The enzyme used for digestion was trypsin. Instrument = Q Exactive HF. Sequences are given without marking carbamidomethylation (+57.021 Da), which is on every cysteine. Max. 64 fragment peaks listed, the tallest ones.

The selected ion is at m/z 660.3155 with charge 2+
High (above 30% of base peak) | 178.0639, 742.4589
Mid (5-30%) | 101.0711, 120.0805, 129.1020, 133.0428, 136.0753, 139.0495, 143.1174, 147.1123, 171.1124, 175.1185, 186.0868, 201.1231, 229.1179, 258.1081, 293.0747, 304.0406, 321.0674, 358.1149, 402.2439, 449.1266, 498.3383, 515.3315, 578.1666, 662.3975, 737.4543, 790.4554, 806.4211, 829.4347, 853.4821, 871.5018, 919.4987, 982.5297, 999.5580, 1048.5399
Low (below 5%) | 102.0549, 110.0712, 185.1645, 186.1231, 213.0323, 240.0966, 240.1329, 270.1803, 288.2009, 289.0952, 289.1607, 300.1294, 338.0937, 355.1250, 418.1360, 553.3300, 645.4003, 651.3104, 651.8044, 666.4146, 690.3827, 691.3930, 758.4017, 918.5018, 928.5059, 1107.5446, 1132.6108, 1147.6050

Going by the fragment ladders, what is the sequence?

The precursor ion (m/z 660.3155, charge 2+) has a neutral mass of 1318.616 Da.

y series (read from the C-terminus; start 19.018, water plus a proton):
y1 175.1185: +156.1007 = R
y2 288.2009: +113.0824 = L/I
y4 498.3383: +210.1374 = a gap that could be L/I + P
y5 645.4003: +147.0620 = F
y6 742.4589: +97.0586 = P
y7 871.5018: +129.0429 = E
y8 999.5580: +128.0562 = Q
Spacing between the final y ion and MH+: 320.07 = a gap consistent with C(+57.02) + C(+57.02)

With a proton (1.007) as the starting point, the b ladder from the N-terminus reads:
b2 321.0674: +320.0601 = a gap consistent with C(+57.02) + C(+57.02)
b3 449.1266: +128.0592 = Q
b4 578.1666: +129.0400 = E

From these steps alone: <gap 320.0601>QEPF<gap 210.1374>LR. Any L could be I.

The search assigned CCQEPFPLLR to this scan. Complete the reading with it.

C(+57.02)C(+57.02) accounts for the 320.0601 gap (calc. 320.061).
PL accounts for the 210.1374 gap (calc. 210.137).
The peptide's calculated mass is 1318.616 Da.

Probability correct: 0.99
Peak labels: 101.0711: immonium Q, 102.0549: immonium E, 120.0805: immonium F, 133.0428: a1, 175.1185: y1, 240.0966: int. QE-18, 258.1081: int. QE, 288.2009: y2, 289.0952: int. CQ, 293.0747: a2, 321.0674: b2, 418.1360: int. CQE, 449.1266: b3, 498.3383: y4, 578.1666: b4, 645.4003: y5, 651.3104: prec-18^2+, 651.8044: prec-17^2+, 742.4589: y6, 853.4821: y7-18, 871.5018: y7, 982.5297: y8-17, 999.5580: y8